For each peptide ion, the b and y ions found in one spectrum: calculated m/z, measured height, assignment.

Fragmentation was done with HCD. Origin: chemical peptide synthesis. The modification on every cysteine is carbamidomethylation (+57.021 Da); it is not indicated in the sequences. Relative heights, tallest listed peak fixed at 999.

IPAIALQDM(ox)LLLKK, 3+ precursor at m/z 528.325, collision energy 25
1195.676;5 b11
1188.702;9 y10
1117.665;5 y9
1082.591;12 b10
1004.581;19 y8
969.507;10 b9
876.522;26 y7
822.472;10 b8
761.495;20 y6
735.442;999 y13^2
686.915;482 y12^2
651.397;119 y11^2
614.460;23 y5
594.855;107 y10^2
559.336;33 y9^2
502.794;11 y8^2
501.376;22 y4
466.302;33 b5
438.765;12 y7^2
395.265;12 b4
388.292;20 y3
381.251;33 y6^2
282.181;40 b3
275.208;21 y2
211.144;78 b2
147.113;29 y1

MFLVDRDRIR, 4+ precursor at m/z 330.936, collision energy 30
559.331;24 y4
521.809;151 y8^2
465.267;206 y7^2
444.304;38 y3
415.733;36 y6^2
397.232;999 y9^3
358.220;196 y5^2
348.209;685 y8^3
310.514;174 y7^3
288.203;106 y2
280.169;72 y4^2
279.116;22 b2
277.491;31 y6^3
239.149;406 y5^3
222.656;255 y3^2
175.119;320 y1

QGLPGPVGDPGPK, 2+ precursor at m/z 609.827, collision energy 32
1090.589;17 y12
920.484;833 y10
823.431;175 y9
821.415;18 b9
766.409;137 y8
669.357;20 y7
570.288;70 y6
517.287;18 y11^2
513.267;6 y5
460.745;230 y10^2
412.219;18 y9^2
398.240;999 y4
383.708;95 y8^2
301.187;27 y3
299.171;512 b3
244.166;55 y2
186.087;249 b2
147.113;7 y1

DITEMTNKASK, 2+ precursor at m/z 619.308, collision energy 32
1091.504;44 b10
1009.498;999 y9
1004.472;67 b9
908.451;483 y8
779.408;745 y7
691.297;15 b6
648.367;490 y6
590.249;23 b5
561.795;77 y10^2
547.320;149 y5
505.253;879 y9^2
459.209;101 b4
454.729;100 y8^2
433.277;104 y4
390.208;99 y7^2
330.166;225 b3
305.182;133 y3
234.145;175 y2
229.118;680 b2
147.113;137 y1

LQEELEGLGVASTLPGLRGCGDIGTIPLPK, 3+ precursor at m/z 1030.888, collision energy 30
1650.900;30 y16
1425.257;39 y28^2
1360.736;29 y27^2
1296.215;46 y26^2
1239.673;125 y25^2
1227.640;31 y12
1175.152;203 y24^2
1146.641;40 y23^2
1090.099;350 y22^2
1069.549;31 b21^2
1068.557;48 b10
1061.588;88 y21^2
1012.054;212 y20^2
976.535;97 y19^2
969.489;45 b9
933.019;39 y18^2
912.467;82 b8
882.495;42 y17^2
838.540;109 y8
825.953;221 y16^2
799.383;78 b7
742.362;52 b6
725.456;42 y7
692.374;15 y13^2
614.324;40 y12^2
613.319;88 b5
567.386;45 y5
500.235;238 b4
454.302;803 y4
371.193;229 b3
357.250;28 y3
244.166;999 y2
242.150;486 b2
147.113;52 y1

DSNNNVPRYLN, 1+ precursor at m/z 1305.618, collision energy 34
1190.591;999 y10
1173.565;663 b10
1103.559;28 y9
1060.481;102 b9
989.516;59 y8
897.417;190 b8
875.473;87 y7
761.430;125 y6
662.362;418 y5
644.263;309 b6
565.309;15 y4
545.195;315 b5
431.152;86 b4
409.208;41 y3
317.109;13 b3
246.145;9 y2
203.066;8 b2
133.061;7 y1

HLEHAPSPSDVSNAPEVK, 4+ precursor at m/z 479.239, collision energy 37
1071.485;75 b10
843.457;20 y8
772.374;195 b7
744.389;252 y7
685.342;30 b6
657.357;203 y6
588.289;589 b5
585.781;38 b11^2
571.788;73 y11^2
543.314;251 y5
536.246;999 b10^2
517.252;186 b4
478.733;79 b9^2
472.277;746 y4
435.217;21 b8^2
386.690;382 b7^2
380.193;157 b3
375.224;113 y3
372.698;42 y7^2
343.174;83 b6^2
329.182;26 y6^2
294.648;112 b5^2
259.130;136 b4^2
251.150;290 b2
246.181;580 y2
236.642;119 y4^2
173.089;56 b4^3
147.113;325 y1

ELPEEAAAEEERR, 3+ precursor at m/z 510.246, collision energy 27
700.344;2 y12^2
643.802;999 y11^2
595.276;154 y10^2
589.305;3 y4
530.755;147 y9^2
466.233;65 y8^2
460.263;4 y3
430.715;24 y7^2
395.196;7 y6^2
359.678;1 y5^2
331.220;13 y2
295.156;6 y4^2
243.134;58 b2
230.635;10 y3^2
175.119;7 y1
166.114;15 y2^2

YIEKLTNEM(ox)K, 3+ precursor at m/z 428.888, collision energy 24
1008.503;13 y8
991.509;7 b8
879.460;61 y7
751.365;234 y6
748.424;3 b6
647.376;12 b5
638.281;184 y5
561.297;837 y9^2
537.234;97 y4
534.292;14 b4
504.755;999 y8^2
496.258;373 b8^2
440.234;211 y7^2
406.197;14 b3
376.186;7 y6^2
374.716;9 b6^2
324.192;3 b5^2
319.644;14 y5^2
294.148;92 y2
277.155;125 b2
147.113;40 y1

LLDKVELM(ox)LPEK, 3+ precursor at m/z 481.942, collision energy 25
1217.645;1 y10
1102.618;3 y9
1071.612;3 b9
974.523;91 y8
958.528;23 b8
875.454;100 y7
811.492;18 b7
746.412;50 y6
698.408;42 b6
665.868;683 y11^2
649.357;1 b11^2
633.328;70 y5
609.326;999 y10^2
584.836;1 b10^2
569.366;7 b5
551.812;117 y9^2
536.310;4 b9^2
487.765;4 y8^2
486.292;82 y4
479.768;30 b8^2
470.297;8 b4
438.231;1 y7^2
406.250;9 b7^2
373.709;19 y6^2
373.208;150 y3
349.708;12 b6^2
342.202;9 b3
317.167;11 y5^2
285.186;1 b5^2
276.155;10 y2
243.650;4 y4^2
227.175;138 b2
187.108;2 y3^2
147.113;34 y1

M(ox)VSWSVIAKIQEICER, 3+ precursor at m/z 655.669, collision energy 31
1445.778;82 y12
1358.746;35 y11
1259.682;317 b11
1259.678;317 y10
1146.594;643 y9
1075.556;428 y8
947.461;859 y7
909.483;112 y15^2
890.444;27 b8
859.948;934 y14^2
834.377;891 y6
819.407;22 b7
816.432;449 y13^2
723.393;653 y12^2
706.323;420 b6
706.319;420 y5
679.877;282 y11^2
630.344;446 b11^2
630.342;446 y10^2
607.254;20 b5
577.276;309 y4
573.800;445 y9^2
538.282;286 y8^2
474.234;49 y7^2
464.192;236 y3
417.692;19 y6^2
334.143;507 b3
304.162;63 y2
247.111;999 b2
175.119;320 y1

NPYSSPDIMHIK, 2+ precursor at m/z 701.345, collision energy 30
1190.587;358 y10
1142.494;24 b10
1027.524;999 y9
940.492;604 y8
853.460;881 y7
756.407;99 y6
644.324;503 y11^2
641.380;192 y5
595.797;76 y10^2
571.750;83 b10^2
549.230;27 b5
528.296;160 y4
514.266;21 y9^2
470.750;102 y8^2
462.198;83 b4
427.234;121 y7^2
397.256;229 y3
375.166;414 b3
260.197;97 y2
212.103;173 b2
147.113;101 y1

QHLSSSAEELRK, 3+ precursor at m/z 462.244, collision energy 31
1006.516;78 y9
919.484;109 y8
832.452;134 y7
745.420;249 y6
674.383;999 y5
640.305;100 b6
628.833;84 y11^2
619.810;121 b11^2
560.304;591 y10^2
545.341;871 y4
503.762;658 y9^2
460.246;229 y8^2
416.730;181 y7^2
416.298;496 y3
373.214;241 y6^2
337.695;204 y5^2
303.214;110 y2
273.174;71 y4^2
266.125;218 b2
208.653;64 y3^2
147.113;559 y1